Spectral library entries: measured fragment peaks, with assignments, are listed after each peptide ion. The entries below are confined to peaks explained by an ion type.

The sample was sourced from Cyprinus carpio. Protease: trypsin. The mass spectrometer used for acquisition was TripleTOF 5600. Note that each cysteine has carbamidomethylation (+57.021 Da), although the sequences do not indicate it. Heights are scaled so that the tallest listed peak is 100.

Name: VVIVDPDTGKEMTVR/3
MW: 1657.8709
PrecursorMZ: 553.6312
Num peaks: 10
175.121 30 y(1)+
567.287 100 y(10)++
624.806 42 y(11)++
635.317 35 y(5)+
730.878 86 y(13)++
763.407 21 y(6)+
1036.508 35 y(9)+
1116.548 22 y(10)-NH3+
1133.580 21 y(10)+
1248.580 49 y(11)+
Assignment confidence: secure

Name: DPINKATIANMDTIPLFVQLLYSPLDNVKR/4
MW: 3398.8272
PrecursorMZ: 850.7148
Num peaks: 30
183.150 18 internal-PI-CO
186.087 12 internal-AN
211.142 24 internal-PI
228.132 15 internal-IN
308.163 12 b(3)-H2O+
325.190 15 internal-PIN
358.215 62 internal-PLF
423.189 15 b(4)-NH3+
440.214 21 b(4)+
457.280 18 internal-PLFV
516.325 52 y(4)+
551.277 15 b(5)-NH3+
631.341 27 y(5)+
693.336 15 b(13)++
698.428 40 internal-PLFVQL
722.392 37 b(7)-H2O+
740.380 18 b(7)+
835.477 21 b(8)-H2O+
841.485 76 y(7)+
906.516 18 b(9)-H2O+
924.527 25 b(9)+
928.536 65 y(8)+
1074.567 15 y(9)-NH3+
1091.586 100 y(9)+
1204.671 72 y(10)+
1317.753 37 y(11)+
1445.795 56 y(12)+
1544.855 25 y(13)+
1691.963 27 y(14)+
1902.095 52 y(16)+
Assignment confidence: secure

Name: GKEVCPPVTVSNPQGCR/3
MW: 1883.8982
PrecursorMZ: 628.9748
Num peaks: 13
226.118 30 internal-PQ
392.175 17 y(3)+
503.200 18 y(4)-NH3+
520.223 17 y(4)+
574.265 21 b(5)+
617.286 100 y(5)+
656.326 13 y(12)++
731.322 40 y(6)+
801.346 17 y(7)-NH3+
818.344 65 y(7)+
867.424 22 b(8)+
968.482 19 b(9)+
1018.473 21 y(9)+
Assignment confidence: secure